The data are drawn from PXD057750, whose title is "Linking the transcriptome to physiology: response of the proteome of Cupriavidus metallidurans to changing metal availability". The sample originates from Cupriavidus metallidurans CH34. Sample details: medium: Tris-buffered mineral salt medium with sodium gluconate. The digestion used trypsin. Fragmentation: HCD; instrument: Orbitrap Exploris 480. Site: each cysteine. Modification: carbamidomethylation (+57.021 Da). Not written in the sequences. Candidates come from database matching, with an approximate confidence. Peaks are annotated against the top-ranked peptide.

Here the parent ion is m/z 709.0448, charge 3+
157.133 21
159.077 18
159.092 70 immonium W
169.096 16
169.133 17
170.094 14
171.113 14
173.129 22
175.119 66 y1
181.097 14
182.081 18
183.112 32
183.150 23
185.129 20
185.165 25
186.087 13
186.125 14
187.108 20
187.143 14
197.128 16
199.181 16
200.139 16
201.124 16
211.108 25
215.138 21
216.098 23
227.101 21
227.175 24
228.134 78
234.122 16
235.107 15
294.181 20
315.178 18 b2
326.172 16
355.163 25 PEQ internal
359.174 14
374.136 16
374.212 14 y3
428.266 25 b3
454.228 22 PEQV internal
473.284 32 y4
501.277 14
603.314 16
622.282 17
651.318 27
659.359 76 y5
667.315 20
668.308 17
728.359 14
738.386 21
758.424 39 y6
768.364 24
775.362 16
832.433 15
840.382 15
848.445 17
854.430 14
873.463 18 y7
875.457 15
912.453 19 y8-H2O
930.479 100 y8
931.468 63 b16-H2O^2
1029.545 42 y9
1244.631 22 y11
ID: WKIPEQVSQVGDVWVQAR
Reliability: 99%
Elemental formula: C97H149N27O27; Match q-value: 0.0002; Protein: DUF1579 domain-containing protein (Rmet_4125, Q1LFT4); Position in protein: 36-53; Species: Cupriavidus metallidurans; Observed mass: 2124.113 Da; Order not shown by the fragments: W1-K2, P4-V7, S8-Q9, Q16-A17